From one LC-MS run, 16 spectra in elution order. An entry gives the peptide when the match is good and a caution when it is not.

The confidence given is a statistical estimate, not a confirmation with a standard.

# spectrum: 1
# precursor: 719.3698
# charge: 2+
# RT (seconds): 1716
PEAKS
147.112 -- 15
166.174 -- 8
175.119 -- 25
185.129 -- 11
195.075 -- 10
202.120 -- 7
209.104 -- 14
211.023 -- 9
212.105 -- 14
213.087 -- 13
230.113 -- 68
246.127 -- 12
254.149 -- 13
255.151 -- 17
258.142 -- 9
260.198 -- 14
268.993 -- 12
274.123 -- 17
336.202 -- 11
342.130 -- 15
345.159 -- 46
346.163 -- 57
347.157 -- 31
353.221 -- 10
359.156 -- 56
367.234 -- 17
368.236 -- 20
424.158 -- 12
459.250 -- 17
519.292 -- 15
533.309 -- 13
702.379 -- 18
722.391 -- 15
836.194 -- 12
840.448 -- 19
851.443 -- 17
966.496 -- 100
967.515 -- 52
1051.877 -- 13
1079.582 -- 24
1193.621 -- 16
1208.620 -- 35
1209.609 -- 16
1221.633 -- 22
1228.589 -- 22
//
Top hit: TQELPVRPNGETP
Probability correct: 85%
Alternatives: none found
Backbone bonds with an ion: 5 of 12
Protein match: Tyrosine--tRNA ligase (MMYC01_207742, A0A175VWQ8)
Peak assignments: 346.163 y3 +ETP | 966.496 y9 | 1079.582 y10 +L | 1208.620 y11 +E | 230.113 b2 +TQ | 359.156 b3 +E | 1221.633 b11 | 851.443 y8-H2O | 212.105 b2-H2O | 213.087 b2-NH3 | 342.130 b3-NH3 | 202.120 a2 | 1193.621 a11

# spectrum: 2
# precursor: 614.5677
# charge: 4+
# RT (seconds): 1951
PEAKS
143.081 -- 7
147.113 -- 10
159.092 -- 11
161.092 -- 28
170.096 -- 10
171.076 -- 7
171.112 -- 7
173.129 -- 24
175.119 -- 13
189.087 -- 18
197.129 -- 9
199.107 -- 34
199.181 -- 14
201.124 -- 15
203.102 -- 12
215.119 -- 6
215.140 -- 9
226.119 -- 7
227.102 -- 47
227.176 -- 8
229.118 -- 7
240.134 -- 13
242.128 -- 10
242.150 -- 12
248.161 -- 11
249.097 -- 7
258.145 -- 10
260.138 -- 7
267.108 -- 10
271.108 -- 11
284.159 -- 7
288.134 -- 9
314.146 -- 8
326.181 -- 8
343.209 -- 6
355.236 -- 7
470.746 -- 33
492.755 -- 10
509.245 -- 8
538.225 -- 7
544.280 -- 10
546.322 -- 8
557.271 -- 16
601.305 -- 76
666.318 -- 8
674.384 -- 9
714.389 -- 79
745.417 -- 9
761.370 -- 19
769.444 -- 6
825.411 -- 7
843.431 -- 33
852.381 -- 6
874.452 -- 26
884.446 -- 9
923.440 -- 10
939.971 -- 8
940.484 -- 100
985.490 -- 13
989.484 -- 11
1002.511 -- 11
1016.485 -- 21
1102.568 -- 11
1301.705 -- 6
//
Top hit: TSLGSLQAEHEAKLDEAQANLTK with an M+1 precursor
Probability correct: 99%
Alternatives: none found
Backbone bonds with an ion: 11 of 22
Protein match: Uncharacterized protein (MMYC01_209311, A0A175VU27)
Peak assignments: 147.113 y1 +K | 248.161 y2 +T | 546.322 y5 +ANL | 674.384 y6 +Q | 745.417 y7 +A | 874.452 y8 +E | 989.484 y9 +D | 1102.568 y10 +L | 1301.705 y12 +AK | 884.446 y16++ | 189.087 b2 +TS | 939.971 y17-NH3++ | 171.076 b2-H2O | 284.159 b3-H2O | 161.092 a2

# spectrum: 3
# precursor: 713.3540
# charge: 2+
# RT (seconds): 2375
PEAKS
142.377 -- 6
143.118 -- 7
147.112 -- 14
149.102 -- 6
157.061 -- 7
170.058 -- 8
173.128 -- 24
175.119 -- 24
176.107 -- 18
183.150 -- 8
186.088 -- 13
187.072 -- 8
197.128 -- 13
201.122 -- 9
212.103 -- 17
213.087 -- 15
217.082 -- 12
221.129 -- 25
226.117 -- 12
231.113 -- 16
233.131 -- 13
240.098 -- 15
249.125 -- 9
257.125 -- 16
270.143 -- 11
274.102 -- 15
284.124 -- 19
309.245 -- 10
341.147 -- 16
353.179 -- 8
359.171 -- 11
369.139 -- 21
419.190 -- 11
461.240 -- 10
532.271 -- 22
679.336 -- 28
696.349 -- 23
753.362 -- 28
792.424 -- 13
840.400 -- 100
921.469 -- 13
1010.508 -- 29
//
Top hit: FTQQELFANAEK
Probability correct: 99%
Alternatives: none found
Backbone bonds with an ion: 7 of 11
Protein match: Putative sterigmatocystin biosynthesis peroxidase stcC (MMYC01_207222, A0A175VYS0)
Peak assignments: 147.112 y1 +K | 461.240 y4 +NAE | 532.271 y5 +A | 679.336 y6 +F | 792.424 y7 +L | 921.469 y8 +E | 249.125 b2 +FT | 231.113 b2-H2O | 359.171 b3-H2O | 221.129 a2 | 257.125 int. ANA

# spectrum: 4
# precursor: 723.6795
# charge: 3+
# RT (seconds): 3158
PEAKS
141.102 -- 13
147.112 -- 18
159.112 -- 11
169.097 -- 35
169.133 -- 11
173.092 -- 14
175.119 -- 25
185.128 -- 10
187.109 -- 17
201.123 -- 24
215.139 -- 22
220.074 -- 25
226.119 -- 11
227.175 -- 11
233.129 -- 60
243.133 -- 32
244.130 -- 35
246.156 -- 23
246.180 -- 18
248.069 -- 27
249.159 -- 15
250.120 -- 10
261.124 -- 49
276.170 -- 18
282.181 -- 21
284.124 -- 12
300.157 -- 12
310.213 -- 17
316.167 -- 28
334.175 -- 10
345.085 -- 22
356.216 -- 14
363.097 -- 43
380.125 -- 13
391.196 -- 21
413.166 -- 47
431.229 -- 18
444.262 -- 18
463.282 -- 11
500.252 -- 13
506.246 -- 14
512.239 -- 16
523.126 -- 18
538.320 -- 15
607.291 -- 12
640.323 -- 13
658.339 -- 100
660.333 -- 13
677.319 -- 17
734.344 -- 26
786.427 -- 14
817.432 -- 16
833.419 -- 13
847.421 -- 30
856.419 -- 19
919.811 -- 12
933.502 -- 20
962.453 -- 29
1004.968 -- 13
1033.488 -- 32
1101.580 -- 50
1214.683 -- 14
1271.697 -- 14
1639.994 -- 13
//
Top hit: C(cam)SDC(cam)PYIGLPAFKPGEEVK with an M+2 precursor
Probability correct: 99%
Alternatives: none found
Backbone bonds with an ion: 10 of 18
Protein match: Fe-S cluster assembly protein DRE2 (MMYC01_200321, A0A175WDT4)
Peak assignments: 147.112 y1 +K | 246.180 y2 +V | 658.339 y6 | 786.427 y7 +K | 933.502 y8 +F | 1214.683 y11 +LPA | 1271.697 y12 +G | 248.069 b2 +C(cam)S | 363.097 b3 +D | 523.126 b4 +C(cam) | 640.323 y6-H2O | 345.085 b3-H2O | 220.074 a2 | 282.181 int. LPA | 284.124 int. PGE | 316.167 int. PAF | 334.175 int. YIG | 413.166 int. PGEE | 431.229 int. PYIG | 444.262 int. PAFK

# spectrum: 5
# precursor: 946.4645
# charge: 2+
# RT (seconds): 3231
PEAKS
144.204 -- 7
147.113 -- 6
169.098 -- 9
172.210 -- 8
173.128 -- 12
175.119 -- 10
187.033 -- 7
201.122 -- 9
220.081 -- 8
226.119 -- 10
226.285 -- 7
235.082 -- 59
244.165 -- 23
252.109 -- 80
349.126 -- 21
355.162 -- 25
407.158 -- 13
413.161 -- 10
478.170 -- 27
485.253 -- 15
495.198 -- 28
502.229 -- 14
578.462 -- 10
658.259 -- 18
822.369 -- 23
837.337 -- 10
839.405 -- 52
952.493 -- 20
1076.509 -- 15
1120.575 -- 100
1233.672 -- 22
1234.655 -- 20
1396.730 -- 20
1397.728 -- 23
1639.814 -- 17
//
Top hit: NHNEYLPAIPQEFYR with an M+1 precursor
Probability correct: 99%
Alternatives: none found
Backbone bonds with an ion: 8 of 14
Protein match: Probable alpha/beta-glucosidase agdC (MMYC01_206961, A0A175VXC6)
Peak assignments: 175.119 y1 +R | 485.253 y3 +FY | 839.405 y6 +PQE | 952.493 y7 +I | 1120.575 y9 +PA | 1233.672 y10 +L | 1396.730 y11 +Y | 1639.814 y13 +NE | 252.109 b2 +NH | 495.198 b4 +NE | 658.259 b5 +Y | 822.369 y6-NH3 | 235.082 b2-NH3 | 349.126 b3-NH3 | 478.170 b4-NH3 | 169.098 int. PA | 226.119 int. PQ | 355.162 int. PQE | 407.158 int. NEY | 502.229 int. PQEF | 1397.728 y11 isotope

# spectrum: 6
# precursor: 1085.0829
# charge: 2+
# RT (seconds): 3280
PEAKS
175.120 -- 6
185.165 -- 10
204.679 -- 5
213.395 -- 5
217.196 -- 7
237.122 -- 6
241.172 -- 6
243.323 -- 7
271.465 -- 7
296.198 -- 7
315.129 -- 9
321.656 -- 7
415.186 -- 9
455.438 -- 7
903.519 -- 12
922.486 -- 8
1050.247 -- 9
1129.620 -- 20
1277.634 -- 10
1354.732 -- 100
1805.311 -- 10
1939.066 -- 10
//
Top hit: LVAQDSSIPQPESTAVISGIR with an M+1 precursor
Probability correct: 60%
Alternatives: none found
Peak assignments: 175.120 y1 +R | 903.519 y9 | 1129.620 y11 +PE | 1354.732 y13 +PQ | 185.165 a2 | 315.129 int. AQD

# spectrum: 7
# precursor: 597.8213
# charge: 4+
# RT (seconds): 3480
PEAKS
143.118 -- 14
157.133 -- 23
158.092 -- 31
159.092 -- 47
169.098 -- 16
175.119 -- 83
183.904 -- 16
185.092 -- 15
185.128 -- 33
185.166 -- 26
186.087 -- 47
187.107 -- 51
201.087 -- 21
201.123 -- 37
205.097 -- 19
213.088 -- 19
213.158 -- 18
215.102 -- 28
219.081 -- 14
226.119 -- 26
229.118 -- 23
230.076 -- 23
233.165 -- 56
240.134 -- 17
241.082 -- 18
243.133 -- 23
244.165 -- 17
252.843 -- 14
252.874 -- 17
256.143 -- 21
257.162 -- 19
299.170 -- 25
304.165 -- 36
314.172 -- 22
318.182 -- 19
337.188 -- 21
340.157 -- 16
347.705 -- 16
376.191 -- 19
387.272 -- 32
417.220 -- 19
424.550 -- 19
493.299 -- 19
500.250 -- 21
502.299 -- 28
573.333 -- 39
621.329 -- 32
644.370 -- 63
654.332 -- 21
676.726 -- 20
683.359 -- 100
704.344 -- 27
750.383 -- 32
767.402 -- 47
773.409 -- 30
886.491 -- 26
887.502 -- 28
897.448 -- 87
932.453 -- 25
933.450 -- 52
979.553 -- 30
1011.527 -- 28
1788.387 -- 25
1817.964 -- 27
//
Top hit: IAEEGKAPEKYWVLEAADIVR with an M+1 precursor
Probability correct: 90%
Alternatives: none found
Backbone bonds with an ion: 9 of 20
Protein match: Protein FMP52, mitochondrial (MMYC01_206412, A0A175W0S2)
Peak assignments: 175.119 y1 +R | 387.272 y3 +IV | 502.299 y4 +D | 573.333 y5 +A | 644.370 y6 +A | 773.409 y7 +E | 886.491 y8 +L | 185.128 b2 +IA | 314.172 b3 +E | 158.092 y1-NH3 | 257.162 y2-NH3 | 157.133 a2 | 704.344 int. PEKYW | 159.092 imm. W | 887.502 y8 isotope

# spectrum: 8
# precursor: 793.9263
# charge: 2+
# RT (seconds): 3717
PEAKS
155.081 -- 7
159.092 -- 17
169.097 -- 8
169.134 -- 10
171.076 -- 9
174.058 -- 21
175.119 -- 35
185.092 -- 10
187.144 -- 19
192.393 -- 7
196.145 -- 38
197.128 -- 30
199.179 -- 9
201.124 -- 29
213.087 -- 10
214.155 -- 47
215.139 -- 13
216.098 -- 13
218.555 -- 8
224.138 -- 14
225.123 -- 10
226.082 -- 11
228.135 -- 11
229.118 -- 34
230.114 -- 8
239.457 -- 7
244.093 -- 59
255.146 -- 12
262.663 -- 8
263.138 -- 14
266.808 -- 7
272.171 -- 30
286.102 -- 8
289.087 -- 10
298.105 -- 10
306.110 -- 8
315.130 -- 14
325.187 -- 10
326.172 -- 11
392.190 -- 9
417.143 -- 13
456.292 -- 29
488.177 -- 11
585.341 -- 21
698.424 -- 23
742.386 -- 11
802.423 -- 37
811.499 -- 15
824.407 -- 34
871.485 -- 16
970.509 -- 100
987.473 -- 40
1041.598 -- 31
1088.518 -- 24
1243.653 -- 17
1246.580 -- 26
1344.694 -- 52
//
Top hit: QITSDTELLEAIPR with an M+1 precursor
Probability correct: 99%
Alternatives: none found
Backbone bonds with an ion: 9 of 13
Protein match: N-alpha-acetyltransferase 25, NatB auxiliary subunit (MMYC01_204188, A0A175W773)
Peak assignments: 175.119 y1 +R | 272.171 y2 +P | 456.292 y4 +AI | 585.341 y5 +E | 698.424 y6 +L | 811.499 y7 +L | 1041.598 y9 +TE | 1243.653 y11 +SD | 1344.694 y12 +T | 255.146 y2-NH3 | 224.138 b2-H2O | 225.123 b2-NH3 | 325.187 b3-H2O | 326.172 b3-NH3 | 214.155 a2

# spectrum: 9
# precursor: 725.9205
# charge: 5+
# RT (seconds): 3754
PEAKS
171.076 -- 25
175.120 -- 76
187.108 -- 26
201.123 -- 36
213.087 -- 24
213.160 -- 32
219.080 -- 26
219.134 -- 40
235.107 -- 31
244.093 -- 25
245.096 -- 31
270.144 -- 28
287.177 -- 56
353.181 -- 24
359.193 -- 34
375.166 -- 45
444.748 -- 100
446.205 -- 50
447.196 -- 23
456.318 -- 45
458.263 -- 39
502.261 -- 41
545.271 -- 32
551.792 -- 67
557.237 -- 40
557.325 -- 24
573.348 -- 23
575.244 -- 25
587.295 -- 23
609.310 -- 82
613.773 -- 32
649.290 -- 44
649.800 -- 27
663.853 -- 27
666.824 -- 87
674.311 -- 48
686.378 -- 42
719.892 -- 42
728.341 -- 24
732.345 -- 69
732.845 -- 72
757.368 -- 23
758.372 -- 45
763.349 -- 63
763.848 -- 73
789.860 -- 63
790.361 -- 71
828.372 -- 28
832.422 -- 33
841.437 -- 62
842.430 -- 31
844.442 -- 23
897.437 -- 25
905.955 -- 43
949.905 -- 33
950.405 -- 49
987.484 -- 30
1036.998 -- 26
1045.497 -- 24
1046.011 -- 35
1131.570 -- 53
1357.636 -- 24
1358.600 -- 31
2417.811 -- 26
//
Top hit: APSFDHLREEDLDEEDFDMDDVDISDLRER with an M+2 precursor
Probability correct: 90%
Alternatives: none found
Backbone bonds with an ion: 13 of 29
Protein match: Eukaryotic translation initiation factor 3 subunit B (PRT1, A0A175VUQ0)
Peak assignments: 175.120 y1 +R | 573.348 y4 +LRE | 287.177 y4++ | 444.748 y7++ +ISD | 502.261 y8++ +D | 551.792 y9++ +V | 609.310 y10++ +D | 666.824 y11++ +D | 732.345 y12++ +M | 789.860 y13++ +D | 649.290 b11++ | 763.349 b13++ +LD | 949.905 b16++ +EED | 950.405 b24+++ | 758.372 y6-NH3 | 732.845 y12++ isotope | 763.848 b13++ isotope | 790.361 y13++ isotope

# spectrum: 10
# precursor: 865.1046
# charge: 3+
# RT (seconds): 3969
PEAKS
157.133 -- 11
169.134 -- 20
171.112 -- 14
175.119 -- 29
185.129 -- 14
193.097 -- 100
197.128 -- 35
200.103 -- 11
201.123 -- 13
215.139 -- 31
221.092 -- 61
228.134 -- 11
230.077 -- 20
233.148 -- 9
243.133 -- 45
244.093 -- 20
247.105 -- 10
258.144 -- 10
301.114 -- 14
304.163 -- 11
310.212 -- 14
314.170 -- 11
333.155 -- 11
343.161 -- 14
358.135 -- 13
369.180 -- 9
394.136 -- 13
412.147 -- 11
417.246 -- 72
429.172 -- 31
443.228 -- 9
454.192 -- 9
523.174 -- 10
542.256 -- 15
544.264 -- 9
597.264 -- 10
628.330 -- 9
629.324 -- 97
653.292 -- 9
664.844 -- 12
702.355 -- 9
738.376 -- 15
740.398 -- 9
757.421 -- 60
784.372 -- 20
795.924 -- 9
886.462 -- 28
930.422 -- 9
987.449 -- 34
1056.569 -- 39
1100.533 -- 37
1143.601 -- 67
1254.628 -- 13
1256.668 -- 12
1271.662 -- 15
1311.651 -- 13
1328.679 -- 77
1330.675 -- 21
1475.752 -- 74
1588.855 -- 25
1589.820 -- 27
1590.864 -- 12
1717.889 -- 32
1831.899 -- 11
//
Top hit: GYIGGDQAIEIFGQSGLEKPDLER with an M+1 precursor
Probability correct: 99%
Alternatives: none found
Backbone bonds with an ion: 13 of 23
Protein match: Actin cytoskeleton-regulatory complex protein PAN1 (MMYC01_210176, A0A175VQL3)
Peak assignments: 175.119 y1 +R | 304.163 y2 +E | 417.246 y3 +L | 629.324 y5 +PD | 757.421 y6 +K | 886.462 y7 +E | 1056.569 y9 +GL | 1143.601 y10 +S | 1271.662 y11 +Q | 1328.679 y12 +G | 664.844 y12++ | 1475.752 y13 +F | 738.376 y13++ | 1717.889 y15 +EI | 221.092 b2 +GY | 740.398 y6-NH3 | 1254.628 y11-NH3 | 1311.651 y12-NH3 | 987.449 b10-NH3 | 1100.533 b11-NH3 | 193.097 a2 | 157.133 int. AI-CO | 171.112 int. IG | 185.129 int. AI | 200.103 int. QA | 215.139 int. IE-CO | 228.134 int. IGG | 230.077 int. GGD | 243.133 int. IE | 244.093 int. DQ | 258.144 int. EK | 301.114 int. GDQ | 314.170 int. AIE | 333.155 int. FGQ | 343.161 int. IGGD | 358.135 int. GGDQ

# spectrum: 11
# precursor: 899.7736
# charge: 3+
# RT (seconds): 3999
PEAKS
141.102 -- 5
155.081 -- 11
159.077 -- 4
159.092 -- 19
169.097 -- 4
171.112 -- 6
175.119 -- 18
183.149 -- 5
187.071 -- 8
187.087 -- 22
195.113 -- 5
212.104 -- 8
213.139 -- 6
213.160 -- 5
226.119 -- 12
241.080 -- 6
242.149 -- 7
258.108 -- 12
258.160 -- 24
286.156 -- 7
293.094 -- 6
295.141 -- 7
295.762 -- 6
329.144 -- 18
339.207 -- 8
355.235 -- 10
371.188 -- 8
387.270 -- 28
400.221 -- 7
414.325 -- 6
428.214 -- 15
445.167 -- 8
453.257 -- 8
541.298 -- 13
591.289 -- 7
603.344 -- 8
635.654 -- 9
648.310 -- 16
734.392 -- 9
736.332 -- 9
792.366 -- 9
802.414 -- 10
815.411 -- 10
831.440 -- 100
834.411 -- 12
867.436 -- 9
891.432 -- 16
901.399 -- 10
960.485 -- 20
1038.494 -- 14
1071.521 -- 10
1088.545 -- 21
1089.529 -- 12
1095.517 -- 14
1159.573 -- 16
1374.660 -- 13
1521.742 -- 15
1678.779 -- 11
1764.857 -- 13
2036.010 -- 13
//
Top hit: VWGPGADLHSGVFGGTAQEPMTDLVR
Probability correct: 90%
Alternatives: none found
Backbone bonds with an ion: 12 of 25
Protein match: Cys-Gly metallodipeptidase dug1 (MMYC01_205221, A0A175W7S5)
Peak assignments: 175.119 y1 +R | 387.270 y3 +LV | 603.344 y5 +TD | 734.392 y6 +M | 831.440 y7 +P | 960.485 y8 +E | 1088.545 y9 +Q | 1159.573 y10 +A | 1374.660 y13 +GGT | 1521.742 y14 +F | 1764.857 y17 +SGV | 286.156 b2 +VW | 1071.521 y9-NH3 | 1089.529 b22-H2O++ | 258.160 a2 | 155.081 int. GP | 159.077 int. GT | 187.071 int. AD | 212.104 int. GPG | 213.160 int. LV | 226.119 int. PGA | 258.108 int. QE | 329.144 int. AQE | 591.289 int. PGADLH | 159.092 imm. W

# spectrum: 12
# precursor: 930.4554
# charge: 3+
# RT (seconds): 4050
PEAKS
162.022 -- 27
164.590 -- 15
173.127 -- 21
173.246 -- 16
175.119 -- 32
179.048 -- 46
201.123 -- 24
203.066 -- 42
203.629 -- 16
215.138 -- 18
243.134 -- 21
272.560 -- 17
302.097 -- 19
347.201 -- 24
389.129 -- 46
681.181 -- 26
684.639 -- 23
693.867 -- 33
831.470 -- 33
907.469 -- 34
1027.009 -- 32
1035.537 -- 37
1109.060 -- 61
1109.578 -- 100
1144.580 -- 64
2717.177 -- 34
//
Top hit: SDADLAFEQVTPEGLREEVQVEATR
Probability correct: 90%
Alternatives: none found
Backbone bonds with an ion: 7 of 24
Protein match: Clustered mitochondria protein homolog (CLU1, A0A175VY37)
Peak assignments: 175.119 y1 +R | 347.201 y3 +AT | 693.867 y12++ | 1109.060 y19++ | 1144.580 y20++ +A | 203.066 b2 +SD | 389.129 b4 +AD | 1027.009 y18-NH3++ | 173.127 int. VT-CO | 201.123 int. VT | 302.097 int. DAD

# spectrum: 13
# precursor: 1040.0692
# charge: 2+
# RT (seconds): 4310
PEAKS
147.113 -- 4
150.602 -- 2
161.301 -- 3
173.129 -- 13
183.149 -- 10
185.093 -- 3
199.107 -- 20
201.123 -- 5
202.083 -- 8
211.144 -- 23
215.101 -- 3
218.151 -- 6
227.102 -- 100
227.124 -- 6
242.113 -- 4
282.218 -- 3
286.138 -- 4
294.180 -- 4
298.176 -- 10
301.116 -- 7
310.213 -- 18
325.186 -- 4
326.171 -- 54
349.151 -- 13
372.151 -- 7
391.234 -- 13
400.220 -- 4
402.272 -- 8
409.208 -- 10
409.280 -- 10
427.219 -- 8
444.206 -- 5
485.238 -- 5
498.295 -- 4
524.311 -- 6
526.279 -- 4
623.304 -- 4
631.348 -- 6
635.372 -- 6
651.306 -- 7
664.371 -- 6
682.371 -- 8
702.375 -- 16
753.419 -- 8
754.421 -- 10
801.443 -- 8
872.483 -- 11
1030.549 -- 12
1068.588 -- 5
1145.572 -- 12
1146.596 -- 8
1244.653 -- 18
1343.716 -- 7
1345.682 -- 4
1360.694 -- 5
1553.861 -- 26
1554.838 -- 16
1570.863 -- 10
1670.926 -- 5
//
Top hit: TVPEVPLVVDSAAVANDAIAK
Probability correct: 99%
Alternatives: none found
Backbone bonds with an ion: 15 of 20
Protein match: Large ribosomal subunit protein uL4 C-terminal domain-containing protein (MMYC01_208991, A0A175VVY8)
Peak assignments: 147.113 y1 +K | 218.151 y2 +A | 402.272 y4 +AI | 631.348 y6 +ND | 702.375 y7 +A | 801.443 y8 +V | 872.483 y9 +A | 1030.549 y11 +SA | 1145.572 y12 +D | 1244.653 y13 +V | 1343.716 y14 +V | 1553.861 y16 +PL | 201.123 b2 +TV | 298.176 b3 +P | 427.219 b4 +E | 526.279 b5 +V | 409.208 b4-H2O | 173.129 a2 | 498.295 a5 | 301.116 int. AND | 310.213 int. VPL | 326.171 int. VPE | 372.151 int. ANDA | 409.280 int. VPLV | 524.311 int. PLVVD | 635.372 int. PEVPLV

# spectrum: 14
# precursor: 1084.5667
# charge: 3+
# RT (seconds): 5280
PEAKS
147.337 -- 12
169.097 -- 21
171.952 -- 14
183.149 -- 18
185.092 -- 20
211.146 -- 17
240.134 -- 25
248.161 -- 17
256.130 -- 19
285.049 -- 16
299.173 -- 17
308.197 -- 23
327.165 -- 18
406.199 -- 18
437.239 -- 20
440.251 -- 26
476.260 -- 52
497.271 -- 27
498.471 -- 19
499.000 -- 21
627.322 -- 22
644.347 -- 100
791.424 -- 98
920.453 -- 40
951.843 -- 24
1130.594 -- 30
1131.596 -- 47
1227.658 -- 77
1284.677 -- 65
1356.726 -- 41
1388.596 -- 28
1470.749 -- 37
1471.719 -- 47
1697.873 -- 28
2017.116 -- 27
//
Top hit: SPAALGITAPTTTNGTVNIDAGPPIEFPAPFGR with an M+1 precursor
Probability correct: 85%
Alternatives: none found
Backbone bonds with an ion: 14 of 32
Protein match: ATP citrate synthase (MMYC01_202378, A0A175W915)
Peak assignments: 476.260 y4 | 644.347 y6 +PA | 791.424 y7 +F | 920.453 y8 +E | 1130.594 y10 +PI | 1227.658 y11 +P | 1284.677 y12 +G | 1470.749 y14 +DA | 1697.873 y16 +NI | 185.092 b2 +SP | 256.130 b3 +A | 327.165 b4 +A | 440.251 b5 +L | 497.271 b6 +G | 627.322 y6-NH3 | 299.173 a4 | 169.097 int. PA | 183.149 int. PI-CO | 211.146 int. PI | 240.134 int. PAA | 308.197 int. PPI | 437.239 int. PPIE | 1131.596 y10 isotope

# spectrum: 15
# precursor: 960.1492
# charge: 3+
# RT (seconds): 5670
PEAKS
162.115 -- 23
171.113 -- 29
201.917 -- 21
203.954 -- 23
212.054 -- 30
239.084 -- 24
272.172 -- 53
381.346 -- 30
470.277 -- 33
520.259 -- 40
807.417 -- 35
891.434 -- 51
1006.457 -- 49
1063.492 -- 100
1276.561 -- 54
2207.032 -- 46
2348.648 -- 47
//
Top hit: VAEIATELLGM(ox)GADEIALGDTTGMGTAPR with an M+2 precursor
Probability correct: 60%
Alternatives: LGPDHPYTLTSM(ox)NNLAFTWGKQGRR with an M+2 precursor (confidence 5%)
Another sequence also explains some of the peaks.
Peak assignments under the best match: 272.172 y2 +PR | 891.434 y9 | 1006.457 y10 +D | 1063.492 y11 +G | 171.113 b2 +VA

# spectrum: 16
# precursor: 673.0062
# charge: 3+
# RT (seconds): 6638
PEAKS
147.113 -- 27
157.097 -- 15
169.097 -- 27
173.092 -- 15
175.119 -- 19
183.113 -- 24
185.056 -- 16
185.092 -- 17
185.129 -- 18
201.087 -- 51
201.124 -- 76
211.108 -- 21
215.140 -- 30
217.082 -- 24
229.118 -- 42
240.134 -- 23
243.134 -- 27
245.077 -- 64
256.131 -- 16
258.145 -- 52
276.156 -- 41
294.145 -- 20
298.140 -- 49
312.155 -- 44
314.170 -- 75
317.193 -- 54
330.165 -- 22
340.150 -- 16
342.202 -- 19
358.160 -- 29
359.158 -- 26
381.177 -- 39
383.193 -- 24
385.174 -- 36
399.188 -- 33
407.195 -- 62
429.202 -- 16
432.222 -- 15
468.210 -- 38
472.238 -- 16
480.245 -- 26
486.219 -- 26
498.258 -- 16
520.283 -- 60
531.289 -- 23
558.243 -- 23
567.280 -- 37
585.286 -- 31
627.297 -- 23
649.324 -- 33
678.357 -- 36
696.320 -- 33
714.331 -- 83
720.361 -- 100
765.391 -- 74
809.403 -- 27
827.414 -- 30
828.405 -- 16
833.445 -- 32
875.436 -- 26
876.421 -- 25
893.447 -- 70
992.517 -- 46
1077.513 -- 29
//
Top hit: SPAETVELLDELAELMEK
Probability correct: 99%
Alternatives: none found
Backbone bonds with an ion: 15 of 17
Protein match: IMP-specific 5'-nucleotidase 1 (MMYC01_208321, A0A175VYH9)
Peak assignments: 147.113 y1 +K | 276.156 y2 +E | 407.195 y3 +M | 520.283 y4 +L | 649.324 y5 +E | 720.361 y6 +A | 833.445 y7 +L | 1077.513 y9 +DE | 185.092 b2 +SP | 256.131 b3 +A | 385.174 b4 +E | 486.219 b5 +T | 585.286 b6 +V | 714.331 b7 +E | 827.414 b8 +L | 258.145 y2-H2O | 468.210 b5-H2O | 567.280 b6-H2O | 696.320 b7-H2O | 809.403 b8-H2O | 157.097 a2 | 298.140 int. PAE | 312.155 int. ETV-H2O | 314.170 int. ELA | 330.165 int. ETV | 340.150 int. LDE-H2O | 342.202 int. VEL | 358.160 int. LDE | 399.188 int. PAET | 429.202 int. DELA | 498.258 int. PAETV | 627.297 int. PAETVE

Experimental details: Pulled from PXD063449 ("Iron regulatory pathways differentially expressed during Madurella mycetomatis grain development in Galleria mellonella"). Origin (species): Madurella mycetomatis. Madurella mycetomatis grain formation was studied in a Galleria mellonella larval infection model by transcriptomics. Mycelia grown 7 days in iron-deplete medium, ground in liquid nitrogen, SDS lysis, FASP tryptic digest; 250 ng peptides on Dionex RSLCnano with Q Exactive, 2 h 13 min gradient, Top15 DDA; Proteome Discoverer search. Experimental condition: strain: MM55; material: mycelia; treatment: iron limitation; time: 7 days; medium: iron-deplete yeast nitrogen base with glucose and glutamine, pH 6.5; extract: SDS lysate, FASP tryptic digest. Cleavage enzyme: trypsin. Tandem mass spectra were obtained on Q Exactive by means of HCD fragmentation.